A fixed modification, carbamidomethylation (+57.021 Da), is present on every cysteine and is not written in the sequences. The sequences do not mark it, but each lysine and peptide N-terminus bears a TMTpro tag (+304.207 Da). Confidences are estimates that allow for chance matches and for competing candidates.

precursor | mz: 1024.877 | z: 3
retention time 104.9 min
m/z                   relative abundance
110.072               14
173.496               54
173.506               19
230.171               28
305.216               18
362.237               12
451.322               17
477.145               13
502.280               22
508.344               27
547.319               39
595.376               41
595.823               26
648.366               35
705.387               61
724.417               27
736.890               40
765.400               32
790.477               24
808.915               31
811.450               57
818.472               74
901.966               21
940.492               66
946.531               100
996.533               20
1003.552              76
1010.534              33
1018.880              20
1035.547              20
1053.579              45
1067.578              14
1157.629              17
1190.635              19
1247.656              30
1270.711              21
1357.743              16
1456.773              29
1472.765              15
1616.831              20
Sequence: GGQTGLQGPGLSVSGPQGHLESESGK
Posterior probability: 0.99
Modifications: only the fixed ones
Calculated monoisotopic mass: 3071.6133 Da
Cleavages seen: 22 of 25
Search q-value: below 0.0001
Organism: Mus musculus
Stretches of unproven order: G2-Q3, P9-G10, P16-Q17
Explained peaks:
946.531	b7+
1003.552	b8+
818.472	b6+
940.492	y6+
705.387	b5+
811.450	y5+
1053.579	y7+
595.376	y3+
736.890	y11++
547.319	b3+
648.366	b4+
1010.534	b19++
765.400	y12++
808.915	y13++
1247.656	y9+
508.344	y2+
724.417	y4+
595.823	y8++
790.477	a6+
901.966	y15++
1270.711	b11+
1018.880	p-H2O+++
1035.547	y18++
1616.831	y13+
1190.635	y8+
305.216	cleaved tag
451.322	y1+
1157.629	b10+
1357.743	b12+
1472.765	y11+
110.072	imm(H)
362.237	b1+

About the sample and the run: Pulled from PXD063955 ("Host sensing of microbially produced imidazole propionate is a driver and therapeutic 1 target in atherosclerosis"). Taxon: Mus musculus. The digestion used trypsin. Peptides were fragmented with HCD and the spectra were recorded on Orbitrap Fusion.